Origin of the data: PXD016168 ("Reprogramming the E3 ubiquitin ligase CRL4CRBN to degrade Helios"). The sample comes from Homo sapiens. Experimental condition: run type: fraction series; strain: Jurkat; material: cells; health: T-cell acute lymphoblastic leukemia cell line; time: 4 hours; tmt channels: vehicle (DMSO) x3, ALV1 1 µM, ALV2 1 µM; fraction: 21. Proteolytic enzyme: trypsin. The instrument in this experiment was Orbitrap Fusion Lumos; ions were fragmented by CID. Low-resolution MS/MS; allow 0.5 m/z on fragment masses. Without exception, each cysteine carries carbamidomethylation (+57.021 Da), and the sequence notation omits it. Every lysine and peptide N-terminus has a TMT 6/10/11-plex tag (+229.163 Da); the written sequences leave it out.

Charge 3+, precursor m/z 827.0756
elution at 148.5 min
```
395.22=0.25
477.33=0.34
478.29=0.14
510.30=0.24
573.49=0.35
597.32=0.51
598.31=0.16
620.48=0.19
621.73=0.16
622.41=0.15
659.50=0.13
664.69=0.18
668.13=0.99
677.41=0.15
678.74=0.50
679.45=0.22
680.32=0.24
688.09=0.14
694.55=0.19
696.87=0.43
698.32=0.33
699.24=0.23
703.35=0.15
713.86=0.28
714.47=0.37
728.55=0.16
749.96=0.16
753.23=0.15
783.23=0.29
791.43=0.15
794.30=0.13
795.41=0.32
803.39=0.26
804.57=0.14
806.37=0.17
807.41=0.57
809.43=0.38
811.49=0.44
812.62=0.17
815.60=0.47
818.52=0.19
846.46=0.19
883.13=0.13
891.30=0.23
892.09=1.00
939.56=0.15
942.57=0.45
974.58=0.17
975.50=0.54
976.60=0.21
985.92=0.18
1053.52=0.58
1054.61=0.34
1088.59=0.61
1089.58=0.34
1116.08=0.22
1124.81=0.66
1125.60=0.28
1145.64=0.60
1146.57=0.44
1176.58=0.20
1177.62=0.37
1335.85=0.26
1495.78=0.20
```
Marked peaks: y3 = 395.22 | y4 = 510.30 | y5 = 597.32 | y5 13C = 598.31 | b4 = 620.48 | b10 2+ = 621.73 | y12 2+ = 668.13 | b11 2+ = 678.74 | y6-H2O = 680.32 | y6 = 698.32 | b12 2+ = 713.86 | y14 2+ = 753.23 | y7 = 811.49 | y7 13C = 812.62 | b6 = 846.46 | y8 = 939.56 | b7 = 975.50 | b7 13C = 976.60 | b17 2+ = 985.92 | y9 = 1053.52 | y9 13C = 1054.61 | b8 = 1088.59 | b8 13C = 1089.58 | b19 2+ = 1124.81 | b9 = 1145.64 | b9 13C = 1146.57
Candidates, best first:
1. SN[+0.9840]TSPEELGPLANQLTSDYGR	strong
Explained intensity: 48% | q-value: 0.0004 | Source protein: Talin-1 (TLN1, Q9Y490) | Residues: 1875-1895 | Precursor neutral mass: 2478.205 Da | Stretches of unproven order: S1-S4, P5-E6, G20-R21